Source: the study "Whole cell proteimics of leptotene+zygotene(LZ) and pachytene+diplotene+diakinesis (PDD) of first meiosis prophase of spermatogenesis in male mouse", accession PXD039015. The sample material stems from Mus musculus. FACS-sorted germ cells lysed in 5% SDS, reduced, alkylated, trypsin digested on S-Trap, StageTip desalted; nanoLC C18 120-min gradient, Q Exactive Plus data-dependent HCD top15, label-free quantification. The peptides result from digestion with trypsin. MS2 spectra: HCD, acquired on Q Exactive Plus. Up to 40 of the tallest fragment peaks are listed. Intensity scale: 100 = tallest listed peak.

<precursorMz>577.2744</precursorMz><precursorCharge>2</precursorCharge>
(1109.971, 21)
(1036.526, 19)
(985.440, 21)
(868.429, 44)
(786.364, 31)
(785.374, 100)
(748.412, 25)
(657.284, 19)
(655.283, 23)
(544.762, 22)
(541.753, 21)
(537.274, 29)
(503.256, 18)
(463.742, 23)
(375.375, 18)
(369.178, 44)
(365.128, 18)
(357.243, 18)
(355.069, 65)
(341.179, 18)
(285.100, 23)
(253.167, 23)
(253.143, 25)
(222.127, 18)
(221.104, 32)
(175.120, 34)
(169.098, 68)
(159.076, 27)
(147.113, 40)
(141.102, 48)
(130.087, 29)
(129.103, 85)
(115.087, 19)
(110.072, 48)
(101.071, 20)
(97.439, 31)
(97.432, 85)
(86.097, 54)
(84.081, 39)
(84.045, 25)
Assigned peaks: 147.113 is y1 +K; 785.374 is y7; 985.440 is y9 +AE; 541.753 is y10++ +P; 169.098 is b2 +AP; 369.178 is b4 +AE; 129.103 is y1-H2O; 130.087 is y1-NH3; 222.127 is b3-H2O; 141.102 is a2; 84.045 is imm E-H2O; 84.081 is imm K-NH3
Sequences that fit: {"APAEPPEGEEK": "90%"}
PTMs: none
Molecular formula: C49H76N12O20
Calculated mass: 1152.5299 Da
Precursor mass error: +3.8 ppm
Matched intensity: 39%
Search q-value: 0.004
From protein: Chromodomain-helicase-DNA-binding protein 4 (Chd4, Q6PDQ2)
Species: Mus musculus
Observed mass: 1152.534 Da